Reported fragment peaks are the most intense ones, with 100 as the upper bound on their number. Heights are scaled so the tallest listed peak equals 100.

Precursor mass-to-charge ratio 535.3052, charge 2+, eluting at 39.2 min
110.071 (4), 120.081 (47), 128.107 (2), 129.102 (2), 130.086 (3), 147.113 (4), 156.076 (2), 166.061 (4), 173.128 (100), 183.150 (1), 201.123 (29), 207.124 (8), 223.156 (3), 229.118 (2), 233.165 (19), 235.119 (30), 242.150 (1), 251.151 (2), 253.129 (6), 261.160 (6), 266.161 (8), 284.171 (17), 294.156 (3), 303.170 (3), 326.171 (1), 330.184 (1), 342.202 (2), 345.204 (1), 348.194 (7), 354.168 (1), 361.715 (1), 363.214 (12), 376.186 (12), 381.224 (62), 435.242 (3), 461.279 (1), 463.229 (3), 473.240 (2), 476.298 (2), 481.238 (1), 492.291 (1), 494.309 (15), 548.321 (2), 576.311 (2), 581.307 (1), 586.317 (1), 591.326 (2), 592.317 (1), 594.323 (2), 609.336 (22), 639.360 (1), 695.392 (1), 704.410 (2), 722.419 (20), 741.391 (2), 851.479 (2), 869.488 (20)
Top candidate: SLFLDLPHK
Est. probability: 99%
PTMs: none | Matched intensity: 90% | Backbone bonds with an ion: 7 of 8 | Observed mass: 1068.596 Da | Residues the ladder does not order: S1-L2
Ion assignments:
mz,ion
110.071,imm. H
120.081,imm. F
129.102,y1-18
130.086,y1-17
147.113,y1
173.128,a2
201.123,b2
207.124,internal PH-28
229.118,internal LD
233.165,internal LF-28
235.119,internal PH
261.160,internal LF
266.161,y2-18
284.171,y2
326.171,internal DLP
330.184,b3-18
342.202,internal LDL
348.194,b3
361.715,y6^2+
363.214,y3-18
376.186,internal FLD
381.224,y3
461.279,b4
463.229,internal DLPH
476.298,y4-18
494.309,y4
591.326,y5-18
609.336,y5
704.410,y6-18
722.419,y6
851.479,y7-18
869.488,y7

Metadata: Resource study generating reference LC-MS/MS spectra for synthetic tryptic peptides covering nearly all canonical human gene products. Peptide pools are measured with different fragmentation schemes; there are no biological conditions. Conditions of this sample: run type: standard. The technique used to fragment the peptides was HCD. The peptides are synthetic standards.